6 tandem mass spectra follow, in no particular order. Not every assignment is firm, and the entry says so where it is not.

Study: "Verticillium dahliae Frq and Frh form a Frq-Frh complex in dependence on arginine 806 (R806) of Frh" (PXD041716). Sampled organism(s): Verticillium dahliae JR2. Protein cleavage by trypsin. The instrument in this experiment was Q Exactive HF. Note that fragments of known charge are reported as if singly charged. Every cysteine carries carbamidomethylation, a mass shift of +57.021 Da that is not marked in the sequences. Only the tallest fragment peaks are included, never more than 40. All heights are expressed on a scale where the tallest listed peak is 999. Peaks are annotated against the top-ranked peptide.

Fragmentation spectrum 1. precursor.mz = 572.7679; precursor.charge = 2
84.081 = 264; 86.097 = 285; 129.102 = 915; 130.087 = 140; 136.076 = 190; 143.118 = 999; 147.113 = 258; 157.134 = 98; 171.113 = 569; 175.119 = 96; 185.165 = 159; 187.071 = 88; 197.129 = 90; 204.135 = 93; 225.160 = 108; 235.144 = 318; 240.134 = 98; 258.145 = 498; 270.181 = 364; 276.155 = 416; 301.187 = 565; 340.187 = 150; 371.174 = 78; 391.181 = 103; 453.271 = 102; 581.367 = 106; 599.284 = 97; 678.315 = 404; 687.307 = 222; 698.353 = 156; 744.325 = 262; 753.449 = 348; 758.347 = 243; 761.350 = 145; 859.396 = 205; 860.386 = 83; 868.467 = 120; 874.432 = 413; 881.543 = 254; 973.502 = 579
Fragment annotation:
| m/z | ion |
|---|---|
| 258.145 | a3 |
| 758.347 | y6 |
| 687.307 | y5 |
| 859.396 | y7 |
| 136.076 | Imm-Y |
| 175.119 | y1 |
| 187.071 | b2 |
Assignment: ADVTAYEGYR
Assignment confidence: very likely
Alternative assignments: n/a
Chemical formula: C50H73N13O18 | Bond coverage: 5 of 9 | Order not shown by the fragments: A1-D2, Y6-Y9

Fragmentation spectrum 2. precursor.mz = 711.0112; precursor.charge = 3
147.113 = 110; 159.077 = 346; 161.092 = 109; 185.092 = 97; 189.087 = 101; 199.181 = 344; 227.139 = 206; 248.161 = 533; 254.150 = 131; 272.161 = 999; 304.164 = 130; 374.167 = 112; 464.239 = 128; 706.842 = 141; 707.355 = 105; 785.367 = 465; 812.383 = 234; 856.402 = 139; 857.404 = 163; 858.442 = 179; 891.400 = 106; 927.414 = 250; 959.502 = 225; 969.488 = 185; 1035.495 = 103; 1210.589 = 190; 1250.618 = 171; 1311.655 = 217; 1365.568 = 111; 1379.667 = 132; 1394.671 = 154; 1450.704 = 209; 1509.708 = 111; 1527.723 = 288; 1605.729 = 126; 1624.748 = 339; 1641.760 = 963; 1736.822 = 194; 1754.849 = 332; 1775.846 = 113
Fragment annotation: none made
Assignment: unidentified

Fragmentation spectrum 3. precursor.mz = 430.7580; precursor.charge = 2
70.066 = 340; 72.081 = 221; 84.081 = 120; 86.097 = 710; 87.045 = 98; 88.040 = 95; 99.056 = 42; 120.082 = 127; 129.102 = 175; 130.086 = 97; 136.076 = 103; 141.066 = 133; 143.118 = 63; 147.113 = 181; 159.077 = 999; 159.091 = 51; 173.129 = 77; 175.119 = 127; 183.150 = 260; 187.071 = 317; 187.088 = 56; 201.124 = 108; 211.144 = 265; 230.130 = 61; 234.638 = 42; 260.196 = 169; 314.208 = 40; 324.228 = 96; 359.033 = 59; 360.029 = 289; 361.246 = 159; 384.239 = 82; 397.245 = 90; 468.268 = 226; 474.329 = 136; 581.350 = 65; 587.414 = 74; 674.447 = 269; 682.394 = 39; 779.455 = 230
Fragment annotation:
| m/z | ion |
|---|---|
| 159.077 | a2 |
| 86.097 | Imm-L/I |
| 187.071 | b2 |
| 674.447 | y6 |
| 147.113 | y1 |
| 129.102 | y1-H2O |
| 260.196 | y2 |
| 361.246 | y3 |
| 474.329 | y4 |
| 84.081 | Imm-K-NH3 |
| 201.124 | internal SL |
| 130.086 | y1-NH3 |
| 88.040 | a1 |
| 173.129 | internal SL-CO |
| 587.414 | y5 |
| 314.208 | internal SLL |
Assignment: DASLLTLK
Assignment confidence: near certain
Alternative assignments: n/a
Chemical formula: C38H69N9O13 | Bond coverage: 6 of 7 | Order not shown by the fragments: D1-A2

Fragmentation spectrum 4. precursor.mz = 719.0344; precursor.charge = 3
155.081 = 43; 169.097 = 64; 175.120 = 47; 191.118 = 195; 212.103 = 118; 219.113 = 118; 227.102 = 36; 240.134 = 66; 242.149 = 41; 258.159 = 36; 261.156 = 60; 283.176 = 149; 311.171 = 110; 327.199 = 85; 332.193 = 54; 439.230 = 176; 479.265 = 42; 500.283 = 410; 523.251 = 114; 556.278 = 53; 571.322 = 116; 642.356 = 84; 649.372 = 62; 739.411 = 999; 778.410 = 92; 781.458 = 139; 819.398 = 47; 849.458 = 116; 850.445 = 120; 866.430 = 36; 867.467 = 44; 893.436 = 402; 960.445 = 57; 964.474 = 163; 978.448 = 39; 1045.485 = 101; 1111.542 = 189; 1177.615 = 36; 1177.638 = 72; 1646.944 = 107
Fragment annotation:
| m/z | ion |
|---|---|
| 739.411 | y9 |
| 500.283 | y6 |
| 439.230 | internal PGGVQ |
| 850.445 | y10-NH3 |
| 212.103 | internal PGG |
| 571.322 | y7 |
| 311.171 | internal PGGV |
| 642.356 | y8 |
| 1177.638 | y14 |
| 240.134 | internal PAA |
| 169.097 | internal AP |
| 261.156 | y3 |
| 960.445 | b10-H2O |
| 332.193 | y4 |
| 867.467 | y10 |
| 155.081 | internal PG |
| 479.265 | internal PAAPAA |
| 242.149 | b2 |
| 978.448 | b10 |
Assignment: LQDGTFSGTAPGGVQPAAPAAGGK
Assignment confidence: very likely
Alternative assignments: n/a
Chemical formula: C93H147N27O32 | Bond coverage: 9 of 23 | Order not shown by the fragments: L1-Q2, D3-A10, P11-V14, P19-A20, G22-K24

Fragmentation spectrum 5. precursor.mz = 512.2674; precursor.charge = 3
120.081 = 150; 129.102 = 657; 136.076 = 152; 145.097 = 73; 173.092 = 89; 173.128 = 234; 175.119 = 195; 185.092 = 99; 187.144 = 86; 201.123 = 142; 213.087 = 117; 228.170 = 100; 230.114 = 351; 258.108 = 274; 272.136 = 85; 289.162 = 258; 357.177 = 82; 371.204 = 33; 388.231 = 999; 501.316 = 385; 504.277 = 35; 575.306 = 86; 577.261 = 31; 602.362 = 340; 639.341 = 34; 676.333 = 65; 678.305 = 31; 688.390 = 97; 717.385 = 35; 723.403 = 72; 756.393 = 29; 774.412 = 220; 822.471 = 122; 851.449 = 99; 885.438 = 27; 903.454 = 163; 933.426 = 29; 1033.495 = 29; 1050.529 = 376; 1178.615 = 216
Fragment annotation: none made
Assignment: no peptide assigned

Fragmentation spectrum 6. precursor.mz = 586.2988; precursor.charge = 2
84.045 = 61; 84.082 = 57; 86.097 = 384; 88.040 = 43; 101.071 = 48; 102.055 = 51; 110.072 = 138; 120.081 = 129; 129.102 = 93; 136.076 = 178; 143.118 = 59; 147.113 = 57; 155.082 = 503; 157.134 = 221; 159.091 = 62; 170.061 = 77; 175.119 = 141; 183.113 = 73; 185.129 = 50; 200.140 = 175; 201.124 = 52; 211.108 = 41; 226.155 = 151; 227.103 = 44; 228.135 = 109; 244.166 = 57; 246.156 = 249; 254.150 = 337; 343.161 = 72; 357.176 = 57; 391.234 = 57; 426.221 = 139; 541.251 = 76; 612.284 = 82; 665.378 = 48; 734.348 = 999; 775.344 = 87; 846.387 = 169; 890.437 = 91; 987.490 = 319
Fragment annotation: none made
Assignment: not identified